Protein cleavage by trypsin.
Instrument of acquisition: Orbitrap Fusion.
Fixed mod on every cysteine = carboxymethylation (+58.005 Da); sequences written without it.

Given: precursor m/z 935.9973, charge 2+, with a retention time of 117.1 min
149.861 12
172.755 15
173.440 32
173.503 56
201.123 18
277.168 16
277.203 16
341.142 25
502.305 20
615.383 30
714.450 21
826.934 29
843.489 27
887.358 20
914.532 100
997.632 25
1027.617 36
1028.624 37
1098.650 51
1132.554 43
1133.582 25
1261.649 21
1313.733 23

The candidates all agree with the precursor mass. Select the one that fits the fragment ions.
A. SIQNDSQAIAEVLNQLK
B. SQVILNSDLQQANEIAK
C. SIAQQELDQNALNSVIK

A fits best.

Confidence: very strong
Peak annotations:
201.123,b2
502.305,y4
615.383,y5
714.450,y6
826.934,y15-H2O(2+)
843.489,y7
914.532,y8
1027.617,y9
1028.624,y9+i
1098.650,y10
1313.733,y12